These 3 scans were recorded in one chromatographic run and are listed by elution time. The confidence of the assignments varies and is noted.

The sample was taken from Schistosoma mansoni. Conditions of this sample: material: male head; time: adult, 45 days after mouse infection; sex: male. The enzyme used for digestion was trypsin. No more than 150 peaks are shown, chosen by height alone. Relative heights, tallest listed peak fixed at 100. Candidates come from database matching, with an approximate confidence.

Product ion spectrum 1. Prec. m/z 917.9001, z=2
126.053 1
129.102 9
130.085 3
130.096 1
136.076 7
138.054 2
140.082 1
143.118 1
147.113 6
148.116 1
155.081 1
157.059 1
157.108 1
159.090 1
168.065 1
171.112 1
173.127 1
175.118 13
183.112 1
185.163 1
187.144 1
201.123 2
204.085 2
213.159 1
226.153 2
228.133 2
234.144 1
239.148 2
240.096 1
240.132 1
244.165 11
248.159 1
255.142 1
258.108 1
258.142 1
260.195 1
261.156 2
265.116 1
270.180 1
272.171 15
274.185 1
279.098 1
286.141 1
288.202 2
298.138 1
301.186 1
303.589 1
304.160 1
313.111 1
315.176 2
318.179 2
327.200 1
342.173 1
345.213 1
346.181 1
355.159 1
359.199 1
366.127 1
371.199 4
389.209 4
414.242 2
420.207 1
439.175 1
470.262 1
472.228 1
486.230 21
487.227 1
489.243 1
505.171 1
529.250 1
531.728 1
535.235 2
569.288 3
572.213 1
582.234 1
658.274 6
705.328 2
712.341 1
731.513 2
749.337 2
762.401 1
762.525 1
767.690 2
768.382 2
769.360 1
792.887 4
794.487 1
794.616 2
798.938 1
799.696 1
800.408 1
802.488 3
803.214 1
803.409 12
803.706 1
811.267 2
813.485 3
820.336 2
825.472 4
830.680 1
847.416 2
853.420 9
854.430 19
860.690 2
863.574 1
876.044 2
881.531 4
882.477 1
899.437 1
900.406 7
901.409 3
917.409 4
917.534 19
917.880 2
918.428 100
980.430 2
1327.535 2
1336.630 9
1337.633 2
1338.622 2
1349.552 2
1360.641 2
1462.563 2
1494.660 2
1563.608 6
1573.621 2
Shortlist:
- VRDN[Deamidated]GDGTYTC[Carbamidomethyl]SYTPK (confidence 90%)
Monoisotopic mass: 1833.7839 Da; Observed mass: 1833.786 Da
Fragment ions:
147.11: y1
244.17: y2
345.21: y3
1349.55: y12
371.20: b3
486.23: b4
658.27: b6
1327.54: b12
129.10: y1-H2O
130.09: y1-NH3
226.15: y2-H2O
327.20: y3-H2O
239.15: b2-NH3
531.73: b10-H2O^2
1573.62: b14-H2O
136.08: Y immonium
148.12: y1 iso1

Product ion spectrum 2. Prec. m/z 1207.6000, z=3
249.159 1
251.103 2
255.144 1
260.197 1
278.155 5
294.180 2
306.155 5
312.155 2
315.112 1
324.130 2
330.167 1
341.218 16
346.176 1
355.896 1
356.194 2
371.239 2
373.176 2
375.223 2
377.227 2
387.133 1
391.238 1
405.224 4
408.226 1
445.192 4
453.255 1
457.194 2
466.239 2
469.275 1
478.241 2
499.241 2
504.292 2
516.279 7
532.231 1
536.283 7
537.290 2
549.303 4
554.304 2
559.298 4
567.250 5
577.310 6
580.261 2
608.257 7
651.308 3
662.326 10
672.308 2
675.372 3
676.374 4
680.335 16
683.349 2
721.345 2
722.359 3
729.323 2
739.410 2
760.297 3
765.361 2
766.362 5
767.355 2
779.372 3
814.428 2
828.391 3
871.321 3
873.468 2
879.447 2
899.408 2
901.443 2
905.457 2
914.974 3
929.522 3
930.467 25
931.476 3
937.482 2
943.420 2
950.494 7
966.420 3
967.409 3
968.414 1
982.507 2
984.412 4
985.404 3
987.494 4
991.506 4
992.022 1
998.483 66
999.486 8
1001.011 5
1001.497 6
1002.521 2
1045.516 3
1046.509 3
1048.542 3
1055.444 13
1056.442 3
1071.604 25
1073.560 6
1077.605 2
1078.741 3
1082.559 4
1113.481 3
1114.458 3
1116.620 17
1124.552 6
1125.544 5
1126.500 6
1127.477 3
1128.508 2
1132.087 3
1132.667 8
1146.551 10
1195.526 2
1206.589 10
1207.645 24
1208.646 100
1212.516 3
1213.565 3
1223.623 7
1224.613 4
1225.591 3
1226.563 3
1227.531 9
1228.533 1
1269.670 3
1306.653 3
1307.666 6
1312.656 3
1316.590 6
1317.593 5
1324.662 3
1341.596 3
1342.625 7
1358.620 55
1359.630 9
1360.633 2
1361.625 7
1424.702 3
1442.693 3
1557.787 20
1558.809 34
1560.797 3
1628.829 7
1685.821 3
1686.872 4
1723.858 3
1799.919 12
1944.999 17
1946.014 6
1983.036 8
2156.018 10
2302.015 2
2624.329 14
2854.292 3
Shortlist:
- TAPAHVVPRPN[Deamidated]QPGVYDVTYVPDTDGPC[Carbamidomethyl]QIEVK (confidence 75%)
- TAPAHVVPRPNQ[Deamidated]PGVYDVTYVPDTDGPC[Carbamidomethyl]QIEVK (confidence 10%)
Observed mass: 3619.778 Da
Fragment ions for the leading candidate:
375.22: y3
930.47: y8
1045.52: y9
1146.55: y10
1358.62: y12
1424.70: y25^2
478.24: b5
577.31: b6
676.37: b7
929.52: b9
1269.67: b12
950.49: b18^2
1001.01: b19^2
1082.56: b20^2
1132.09: b21^2
1341.60: y12-NH3
559.30: b6-H2O
1983.04: b19-H2O
992.02: b19-H2O^2
1073.56: b20-H2O^2
306.16: int(PAH)
312.16: int(VPD)
315.11: int(GPC[Carbamidomethyl])
405.22: int(PAHV)
466.24: int(PRPN[Deamidated])
504.29: int(PAHVV)
931.48: y8 iso1
1359.63: y12 iso1
1360.63: y12 iso2

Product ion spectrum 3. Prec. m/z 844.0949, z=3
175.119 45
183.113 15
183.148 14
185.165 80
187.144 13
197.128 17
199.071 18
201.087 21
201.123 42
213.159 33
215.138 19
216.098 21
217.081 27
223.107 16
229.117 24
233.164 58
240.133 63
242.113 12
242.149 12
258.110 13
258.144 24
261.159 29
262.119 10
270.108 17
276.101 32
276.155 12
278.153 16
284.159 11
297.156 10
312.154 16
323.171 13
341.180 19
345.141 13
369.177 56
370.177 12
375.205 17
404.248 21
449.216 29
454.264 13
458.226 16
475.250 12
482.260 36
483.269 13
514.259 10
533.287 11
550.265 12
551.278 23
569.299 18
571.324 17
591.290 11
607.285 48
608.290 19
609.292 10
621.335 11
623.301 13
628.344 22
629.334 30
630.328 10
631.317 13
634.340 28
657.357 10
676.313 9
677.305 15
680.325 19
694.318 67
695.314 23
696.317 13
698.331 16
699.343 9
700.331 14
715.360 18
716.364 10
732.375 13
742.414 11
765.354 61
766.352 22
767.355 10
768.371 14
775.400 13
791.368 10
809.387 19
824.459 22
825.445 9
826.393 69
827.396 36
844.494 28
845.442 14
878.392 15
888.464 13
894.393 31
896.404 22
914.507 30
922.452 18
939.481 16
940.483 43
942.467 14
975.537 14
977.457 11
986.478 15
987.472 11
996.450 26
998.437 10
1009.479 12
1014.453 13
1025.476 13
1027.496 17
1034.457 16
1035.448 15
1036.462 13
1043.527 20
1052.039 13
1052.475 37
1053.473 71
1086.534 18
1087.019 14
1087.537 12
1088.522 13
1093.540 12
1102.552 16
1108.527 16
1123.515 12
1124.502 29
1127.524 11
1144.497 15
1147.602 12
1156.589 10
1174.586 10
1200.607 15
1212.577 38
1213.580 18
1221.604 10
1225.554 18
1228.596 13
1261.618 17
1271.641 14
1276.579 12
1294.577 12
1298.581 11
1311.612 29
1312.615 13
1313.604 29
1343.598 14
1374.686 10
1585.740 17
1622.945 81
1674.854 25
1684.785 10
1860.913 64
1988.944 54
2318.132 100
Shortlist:
- LVNTLQ[Deamidated]ADADRLEDELVTEKEK (confidence 65%)
- LVN[Deamidated]TLQADADRLEDELVTEKEK (confidence 10%)
Observed mass: 2529.263 Da
Fragment ions for the leading candidate:
276.16: y2
404.25: y3
533.29: y4
634.34: y5
975.54: y8
1674.85: y14
1860.91: y16
1102.55: y19^2
2318.13: y20
213.16: b2
1684.79: b15
258.14: y2-H2O
922.45: y16-NH3^2
986.48: y17-H2O^2
1093.54: y19-H2O^2
1200.61: y21-NH3^2
1025.48: b10-NH3
591.29: b11-NH3^2
185.17: a2
258.11: int(ADA)
458.23: int(NTLQ[Deamidated])
514.26: int(DRLE)